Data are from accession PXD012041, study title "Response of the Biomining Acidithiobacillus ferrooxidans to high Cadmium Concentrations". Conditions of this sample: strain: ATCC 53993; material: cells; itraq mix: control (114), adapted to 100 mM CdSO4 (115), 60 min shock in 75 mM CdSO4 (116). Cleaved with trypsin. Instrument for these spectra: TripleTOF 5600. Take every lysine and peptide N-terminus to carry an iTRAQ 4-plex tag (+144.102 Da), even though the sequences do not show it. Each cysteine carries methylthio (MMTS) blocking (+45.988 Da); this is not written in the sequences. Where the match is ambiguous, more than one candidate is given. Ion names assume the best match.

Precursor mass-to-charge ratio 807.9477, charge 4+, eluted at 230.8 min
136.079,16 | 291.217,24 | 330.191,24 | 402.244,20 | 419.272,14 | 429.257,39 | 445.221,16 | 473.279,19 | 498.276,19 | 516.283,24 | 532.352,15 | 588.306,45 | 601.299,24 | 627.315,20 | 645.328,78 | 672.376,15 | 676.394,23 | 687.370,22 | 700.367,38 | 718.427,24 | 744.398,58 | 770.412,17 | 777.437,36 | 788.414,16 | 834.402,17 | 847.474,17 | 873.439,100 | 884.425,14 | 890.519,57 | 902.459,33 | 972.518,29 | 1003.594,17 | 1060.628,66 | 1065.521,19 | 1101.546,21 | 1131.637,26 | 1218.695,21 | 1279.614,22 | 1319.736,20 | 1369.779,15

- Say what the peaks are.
  419.272	y2
532.352	y3
718.427	y4
847.474	y5
1369.779	y10
473.279	b4
588.306	b5
687.370	b6
788.414	b7
902.459	b8
1065.521	b9
1279.614	b11
402.244	y2-NH3
676.394	y10-H2O++
770.412	b7-H2O

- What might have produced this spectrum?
    TGAVDVTNYVDLLVGVVPVVNLEWIQK: 0.99